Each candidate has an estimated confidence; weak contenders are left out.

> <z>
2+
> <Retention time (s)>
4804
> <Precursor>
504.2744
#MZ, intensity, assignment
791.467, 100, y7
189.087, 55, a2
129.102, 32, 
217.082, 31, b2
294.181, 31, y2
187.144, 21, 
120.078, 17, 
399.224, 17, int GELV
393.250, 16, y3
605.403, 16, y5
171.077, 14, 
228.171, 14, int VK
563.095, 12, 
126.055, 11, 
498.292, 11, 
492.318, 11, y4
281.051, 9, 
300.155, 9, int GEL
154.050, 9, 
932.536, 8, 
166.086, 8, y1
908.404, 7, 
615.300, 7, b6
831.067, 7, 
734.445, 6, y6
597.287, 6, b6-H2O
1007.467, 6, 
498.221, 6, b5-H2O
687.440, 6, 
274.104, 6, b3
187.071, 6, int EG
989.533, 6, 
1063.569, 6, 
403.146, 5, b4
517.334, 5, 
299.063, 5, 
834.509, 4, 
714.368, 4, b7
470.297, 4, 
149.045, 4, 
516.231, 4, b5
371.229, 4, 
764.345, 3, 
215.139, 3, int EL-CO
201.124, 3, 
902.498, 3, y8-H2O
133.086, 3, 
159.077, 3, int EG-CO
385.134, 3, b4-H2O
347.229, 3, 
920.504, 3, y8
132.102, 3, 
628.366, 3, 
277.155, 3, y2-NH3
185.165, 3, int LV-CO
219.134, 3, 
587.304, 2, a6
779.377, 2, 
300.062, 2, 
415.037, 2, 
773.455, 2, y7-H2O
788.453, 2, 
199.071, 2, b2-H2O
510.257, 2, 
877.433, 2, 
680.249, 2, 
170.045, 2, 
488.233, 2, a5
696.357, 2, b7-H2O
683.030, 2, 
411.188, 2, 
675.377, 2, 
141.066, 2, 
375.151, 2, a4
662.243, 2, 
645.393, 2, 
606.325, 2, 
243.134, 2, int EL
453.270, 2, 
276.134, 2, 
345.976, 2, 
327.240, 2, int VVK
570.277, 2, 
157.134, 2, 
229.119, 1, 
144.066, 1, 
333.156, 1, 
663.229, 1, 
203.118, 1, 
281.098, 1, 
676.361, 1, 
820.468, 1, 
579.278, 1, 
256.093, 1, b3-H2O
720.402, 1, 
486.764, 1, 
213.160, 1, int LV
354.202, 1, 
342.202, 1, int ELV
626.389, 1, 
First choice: SEGELVVKF
Assignment confidence: 99%
Competing matches: nothing close
Chemical formula: C46H74N10O15; Theoretical neutral mass: 1006.5335 Da; Precursor error: +0.7 ppm; Matched intensity: 58%; From protein: Phosphatidylinositol 3,4,5-trisphosphate 5-phosphatase 1 (INPP5D, Q92835); Position in protein: 772-780; Taxon: Homo sapiens; Measured neutral mass: 1006.534 Da; Residues the ladder does not order: none

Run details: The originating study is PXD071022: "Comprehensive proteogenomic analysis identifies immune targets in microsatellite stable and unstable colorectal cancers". Sample species: Homo sapiens. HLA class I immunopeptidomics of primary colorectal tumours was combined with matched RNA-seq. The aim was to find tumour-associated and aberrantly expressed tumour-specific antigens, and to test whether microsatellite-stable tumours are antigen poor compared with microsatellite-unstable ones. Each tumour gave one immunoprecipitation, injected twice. Recorded for this sample: material: primary tumor tissue (colon); clinical group: colorectal adenocarcinoma; extract: HLA class I peptides (W6/32 immunoprecipitation). The peptides were not produced by a protease digestion step. The experiment used Orbitrap Ascend as its mass spectrometer.